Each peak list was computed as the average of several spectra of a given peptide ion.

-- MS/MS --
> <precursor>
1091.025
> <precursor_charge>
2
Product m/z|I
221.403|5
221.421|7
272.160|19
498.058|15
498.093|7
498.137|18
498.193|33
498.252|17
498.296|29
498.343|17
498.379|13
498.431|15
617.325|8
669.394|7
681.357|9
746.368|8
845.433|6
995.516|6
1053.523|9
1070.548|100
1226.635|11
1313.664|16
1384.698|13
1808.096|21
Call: TGLLSS[Phospho]SAASGVPQVENLENK (confidence 35%); TGLLS[Phospho]SSAASGVPQVENLENK (confidence 30%); TGLLSSS[Phospho]AASGVPQVENLENK (confidence 20%)
Positional isomers that this scan does not fully resolve.
Organism: Escherichia coli
Matched peaks, assuming the first:
617.33 → y5
746.37 → y6
845.43 → y7
1070.55 → y9
1226.64 → y11
1313.66 → y12
1384.70 → y13
272.16 → b3
1053.52 → y9-NH3
681.36 → int PQVENL

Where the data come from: Sampled organism(s): Escherichia coli. Peptides were fragmented with HCD.